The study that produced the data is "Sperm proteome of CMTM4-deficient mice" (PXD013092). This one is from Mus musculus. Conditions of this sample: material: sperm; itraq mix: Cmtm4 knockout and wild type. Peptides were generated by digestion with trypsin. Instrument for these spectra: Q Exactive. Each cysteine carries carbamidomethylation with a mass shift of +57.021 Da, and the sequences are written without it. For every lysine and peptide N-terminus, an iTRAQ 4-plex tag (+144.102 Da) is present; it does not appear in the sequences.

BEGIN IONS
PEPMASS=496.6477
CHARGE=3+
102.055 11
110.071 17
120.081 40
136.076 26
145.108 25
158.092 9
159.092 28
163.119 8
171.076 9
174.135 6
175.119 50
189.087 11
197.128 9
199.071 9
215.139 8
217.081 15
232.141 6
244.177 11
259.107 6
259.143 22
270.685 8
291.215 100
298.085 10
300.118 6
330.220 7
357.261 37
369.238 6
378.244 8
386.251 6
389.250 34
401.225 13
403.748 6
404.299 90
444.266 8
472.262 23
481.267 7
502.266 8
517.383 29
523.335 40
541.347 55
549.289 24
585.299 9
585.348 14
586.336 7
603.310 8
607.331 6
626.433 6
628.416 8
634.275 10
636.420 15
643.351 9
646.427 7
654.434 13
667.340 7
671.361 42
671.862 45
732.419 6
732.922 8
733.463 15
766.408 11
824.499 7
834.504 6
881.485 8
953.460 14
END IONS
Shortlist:
* VLPSITSEILK - confident
Modifications: only the fixed ones | Elemental formula: C63[13C]6H122N14[15N]2O19 | Calculated monoisotopic mass: 1486.9214 Da | Mass error: -0.1 ppm | Matched intensity: 42% | Backbone bonds with an ion: 9 of 10 | Residues whose order the peaks leave open: P3-S4
Peak labels: 102.055 (Imm-E) | 145.108 (cleaved tag) | 244.177 (b1) | 291.215 (y1) | 357.261 (b2) | 404.299 (y2) | 517.383 (y3) | 523.335 (b4-H2O) | 541.347 (b4) | 626.433 (a5) | 628.416 (y4-H2O) | 636.420 (b5-H2O) | 646.427 (y4) | 654.434 (b5) | 733.463 (y5) | 824.499 (b7-H2O) | 834.504 (y6)